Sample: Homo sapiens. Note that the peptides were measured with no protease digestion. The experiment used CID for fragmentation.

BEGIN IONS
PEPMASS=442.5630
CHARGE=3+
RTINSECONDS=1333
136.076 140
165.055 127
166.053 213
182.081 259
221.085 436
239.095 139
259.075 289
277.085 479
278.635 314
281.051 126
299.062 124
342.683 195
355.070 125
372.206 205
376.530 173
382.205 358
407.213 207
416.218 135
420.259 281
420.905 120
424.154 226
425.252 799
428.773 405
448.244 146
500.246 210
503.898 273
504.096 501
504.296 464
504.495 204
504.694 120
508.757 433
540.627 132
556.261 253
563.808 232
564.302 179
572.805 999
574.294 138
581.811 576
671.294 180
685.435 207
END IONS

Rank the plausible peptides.
HRFDKFNAKY
Assignment confidence: high, 99%

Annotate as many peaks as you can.
136.076 (immonium Y) | 182.081 (y1+) | 278.635 (b4++) | 342.683 (b5++) | 407.213 (b6-H2O++) | 416.218 (b6++) | 500.246 (b8-NH3++) | 508.757 (b8++) | 556.261 (b4+) | 572.805 (b9++)

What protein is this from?
AMP deaminase 2 (AMPD2, Q01433), residues 431 to 440.

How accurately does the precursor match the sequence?
The theoretical value, m/z 442.5632, yields a relative error of -0.4 ppm.

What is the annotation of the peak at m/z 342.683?
At m/z 342.683: b5++, corresponding to the first 5 residues (HRFDK), charge 2+.